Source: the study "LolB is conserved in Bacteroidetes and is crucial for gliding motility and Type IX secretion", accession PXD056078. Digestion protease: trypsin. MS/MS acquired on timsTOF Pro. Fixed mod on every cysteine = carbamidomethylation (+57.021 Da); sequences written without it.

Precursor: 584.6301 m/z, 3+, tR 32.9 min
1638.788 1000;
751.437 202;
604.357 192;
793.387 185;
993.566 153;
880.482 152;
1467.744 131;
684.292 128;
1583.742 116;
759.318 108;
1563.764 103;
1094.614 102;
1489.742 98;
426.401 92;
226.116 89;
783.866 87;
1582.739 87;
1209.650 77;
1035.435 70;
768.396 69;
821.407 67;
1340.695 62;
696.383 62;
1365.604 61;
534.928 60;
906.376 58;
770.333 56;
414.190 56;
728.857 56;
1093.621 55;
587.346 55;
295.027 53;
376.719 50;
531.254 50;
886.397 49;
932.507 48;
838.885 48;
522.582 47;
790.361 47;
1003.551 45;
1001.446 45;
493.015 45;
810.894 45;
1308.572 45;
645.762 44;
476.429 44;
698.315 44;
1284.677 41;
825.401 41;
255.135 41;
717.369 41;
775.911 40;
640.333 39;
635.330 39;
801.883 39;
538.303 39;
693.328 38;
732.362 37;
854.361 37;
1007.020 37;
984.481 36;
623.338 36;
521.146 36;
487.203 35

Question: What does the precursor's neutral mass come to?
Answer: 1750.868 Da, where the mass equals 3 times (m/z − 1.00728).

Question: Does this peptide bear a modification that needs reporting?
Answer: None.

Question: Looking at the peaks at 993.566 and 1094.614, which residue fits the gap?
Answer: The separation is 101.048, consistent with threonine (T) at residue mass 101.048.

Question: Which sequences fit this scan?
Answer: LGGGEEDTIEFTIDKK
Confidence in the match: firm

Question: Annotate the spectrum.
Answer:
ion	m/z
y5-NH3	587.346
y6	751.437
b8	759.318
y15-H2O 2+	810.894
y7	880.482
y8	993.566
b10	1001.446
y9	1094.614
y10	1209.650
y14-H2O	1563.764
y15	1638.788